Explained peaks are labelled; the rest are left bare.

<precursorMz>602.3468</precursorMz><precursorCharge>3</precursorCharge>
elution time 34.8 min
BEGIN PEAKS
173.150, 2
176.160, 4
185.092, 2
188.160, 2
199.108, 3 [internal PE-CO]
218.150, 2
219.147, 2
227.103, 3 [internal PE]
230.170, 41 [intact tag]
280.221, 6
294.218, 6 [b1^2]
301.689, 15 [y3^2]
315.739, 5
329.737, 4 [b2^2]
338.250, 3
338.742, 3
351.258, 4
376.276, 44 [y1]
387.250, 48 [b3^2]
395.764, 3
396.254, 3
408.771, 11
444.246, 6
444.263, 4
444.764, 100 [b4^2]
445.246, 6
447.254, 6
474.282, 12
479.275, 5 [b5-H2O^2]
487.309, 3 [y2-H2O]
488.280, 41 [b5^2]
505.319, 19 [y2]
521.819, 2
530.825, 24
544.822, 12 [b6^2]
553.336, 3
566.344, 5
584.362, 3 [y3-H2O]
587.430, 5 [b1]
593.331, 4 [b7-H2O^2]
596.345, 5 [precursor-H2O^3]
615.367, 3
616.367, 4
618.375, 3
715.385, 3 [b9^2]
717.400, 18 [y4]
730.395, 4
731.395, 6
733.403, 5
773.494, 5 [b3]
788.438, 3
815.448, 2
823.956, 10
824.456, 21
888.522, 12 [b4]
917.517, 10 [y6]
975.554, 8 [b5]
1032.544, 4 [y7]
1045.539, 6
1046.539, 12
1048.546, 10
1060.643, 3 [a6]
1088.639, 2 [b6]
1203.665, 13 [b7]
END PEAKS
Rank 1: [+229.1629]-K[+229.1629]ADDSIDPEK[+229.1629] (confidence 0.99)
Precursor error: -0.1 ppm | Share of listed intensity explained: 68% | Bonds covered: 9 of 9 | Measured neutral mass: 1804.019 Da

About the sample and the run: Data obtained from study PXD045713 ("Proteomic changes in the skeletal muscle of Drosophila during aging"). Organism(s): Drosophila melanogaster. The proteins were cleaved with trypsin. Instrument and fragmentation method: Orbitrap Fusion, HCD.